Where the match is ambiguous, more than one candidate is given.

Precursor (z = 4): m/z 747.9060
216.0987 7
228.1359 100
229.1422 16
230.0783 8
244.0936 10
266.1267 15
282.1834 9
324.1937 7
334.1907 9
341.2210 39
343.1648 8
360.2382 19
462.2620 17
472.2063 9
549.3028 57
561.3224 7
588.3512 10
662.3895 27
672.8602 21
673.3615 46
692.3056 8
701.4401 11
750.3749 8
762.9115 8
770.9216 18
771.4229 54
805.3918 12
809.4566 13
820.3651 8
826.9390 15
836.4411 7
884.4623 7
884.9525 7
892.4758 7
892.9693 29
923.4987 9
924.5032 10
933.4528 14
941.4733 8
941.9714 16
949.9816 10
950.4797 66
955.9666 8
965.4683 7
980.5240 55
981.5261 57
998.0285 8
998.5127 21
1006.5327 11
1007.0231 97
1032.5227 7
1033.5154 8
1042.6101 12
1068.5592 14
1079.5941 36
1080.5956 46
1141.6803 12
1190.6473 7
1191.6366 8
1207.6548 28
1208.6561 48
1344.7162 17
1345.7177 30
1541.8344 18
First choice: KSLEYESQGQGSIVQNVVNNLIIDK[+57.0215]R, probability 0.40
Assignments:
- y2, 360.24
- y4, 588.35
- y5, 701.44
- b6, 750.37
- b8, 965.47
- y8, 1042.61
- y9, 1141.68

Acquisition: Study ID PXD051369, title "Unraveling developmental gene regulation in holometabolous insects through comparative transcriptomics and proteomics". The material is from Bombyx mori. Recorded for this sample: material: whole animal; time: egg, freshly laid (white); stage: egg. Enzyme: trypsin. Tandem mass spectra were obtained on Orbitrap Exploris 480 by means of HCD fragmentation.